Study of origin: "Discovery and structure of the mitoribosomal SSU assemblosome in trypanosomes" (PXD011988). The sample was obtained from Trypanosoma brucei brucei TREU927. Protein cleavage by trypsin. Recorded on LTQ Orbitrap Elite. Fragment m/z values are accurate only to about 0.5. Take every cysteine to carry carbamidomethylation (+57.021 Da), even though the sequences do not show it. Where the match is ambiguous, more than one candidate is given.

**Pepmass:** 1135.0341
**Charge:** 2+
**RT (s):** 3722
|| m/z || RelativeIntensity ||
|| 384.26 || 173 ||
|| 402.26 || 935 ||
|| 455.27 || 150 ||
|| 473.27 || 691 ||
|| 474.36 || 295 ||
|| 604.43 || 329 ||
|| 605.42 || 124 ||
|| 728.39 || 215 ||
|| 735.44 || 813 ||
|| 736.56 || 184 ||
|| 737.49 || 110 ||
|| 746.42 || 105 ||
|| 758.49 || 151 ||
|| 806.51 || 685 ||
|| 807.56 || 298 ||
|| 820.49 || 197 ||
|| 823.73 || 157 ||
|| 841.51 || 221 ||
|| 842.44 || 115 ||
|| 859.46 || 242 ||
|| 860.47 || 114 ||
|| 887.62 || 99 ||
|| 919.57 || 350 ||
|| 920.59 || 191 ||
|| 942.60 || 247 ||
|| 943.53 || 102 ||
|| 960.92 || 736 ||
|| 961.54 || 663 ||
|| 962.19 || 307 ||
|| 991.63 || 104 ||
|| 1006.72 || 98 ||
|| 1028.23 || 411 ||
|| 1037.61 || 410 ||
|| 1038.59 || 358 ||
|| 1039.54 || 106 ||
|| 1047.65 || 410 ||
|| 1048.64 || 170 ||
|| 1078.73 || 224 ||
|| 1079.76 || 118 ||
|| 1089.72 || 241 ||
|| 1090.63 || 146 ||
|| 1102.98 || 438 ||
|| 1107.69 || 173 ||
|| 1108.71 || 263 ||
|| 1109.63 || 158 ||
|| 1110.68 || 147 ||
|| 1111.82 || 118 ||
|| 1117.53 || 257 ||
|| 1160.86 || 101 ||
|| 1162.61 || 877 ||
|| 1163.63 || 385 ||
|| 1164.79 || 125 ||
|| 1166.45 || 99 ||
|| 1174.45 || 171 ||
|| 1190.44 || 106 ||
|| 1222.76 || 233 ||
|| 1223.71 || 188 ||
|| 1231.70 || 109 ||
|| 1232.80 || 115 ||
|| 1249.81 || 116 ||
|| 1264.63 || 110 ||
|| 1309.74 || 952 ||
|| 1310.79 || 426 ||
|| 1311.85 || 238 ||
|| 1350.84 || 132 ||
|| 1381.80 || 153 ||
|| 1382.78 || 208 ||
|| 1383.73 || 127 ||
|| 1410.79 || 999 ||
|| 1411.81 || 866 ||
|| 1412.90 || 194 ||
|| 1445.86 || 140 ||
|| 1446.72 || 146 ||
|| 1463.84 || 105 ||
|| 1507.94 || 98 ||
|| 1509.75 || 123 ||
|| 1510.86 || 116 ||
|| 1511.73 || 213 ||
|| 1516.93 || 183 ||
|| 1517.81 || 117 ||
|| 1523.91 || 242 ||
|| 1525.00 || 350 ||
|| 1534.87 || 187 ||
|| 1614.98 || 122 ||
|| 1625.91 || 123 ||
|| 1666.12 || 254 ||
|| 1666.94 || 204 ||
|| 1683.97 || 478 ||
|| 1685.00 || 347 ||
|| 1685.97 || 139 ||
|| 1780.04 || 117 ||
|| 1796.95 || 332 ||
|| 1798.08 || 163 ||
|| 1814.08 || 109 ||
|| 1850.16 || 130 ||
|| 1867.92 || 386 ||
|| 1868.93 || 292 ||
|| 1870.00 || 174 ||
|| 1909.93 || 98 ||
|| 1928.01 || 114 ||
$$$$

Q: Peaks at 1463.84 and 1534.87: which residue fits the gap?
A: The peaks are 71.03 apart, matching alanine (A) with residue mass 71.04.

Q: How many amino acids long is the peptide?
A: Residues: 22.

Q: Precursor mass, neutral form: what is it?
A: From (m/z − 1.00728) × 2 we get 2268.054 Da.

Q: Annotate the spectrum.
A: 402.26 is y4, 473.27 is y5, 604.43 is y6, 735.44 is y7, 806.51 is y8, 919.57 is y9, 1047.65 is y10, 1162.61 is y11, 1309.74 is y12, 1410.79 is y13, 1523.91 is y14, 1683.97 is y15, 1870.00 is y17, 1028.23 is y20^2, 1078.73 is y21^2, 746.42 is b8, 859.46 is b9, 1107.69 is b11, 1222.76 is b12, 1350.84 is b13, 1463.84 is b14, 1534.87 is b15, 1796.95 is b17, 1867.92 is b18, 1909.93 is y18-17, 728.39 is b8-18, 841.51 is b9-18, 942.60 is b10-18, 1445.86 is b14-18, 1446.72 is b14-17, 474.36 is y5 13C, 605.42 is y6 13C, 736.56 is y7 13C, 807.56 is y8 13C, 842.44 is b9-18 13C, 860.47 is b9 13C, 920.59 is y9 13C, 943.53 is b10-18 13C, 1048.64 is y10 13C, 1163.63 is y11 13C, 1223.71 is b12 13C, 1310.79 is y12 13C, 1411.81 is y13 13C, 1685.00 is y15 13C, 1798.08 is b17 13C, 1868.93 is b18 13C

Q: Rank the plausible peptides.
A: ITGAGGECLTFDQLAMMAPTGK (0.99)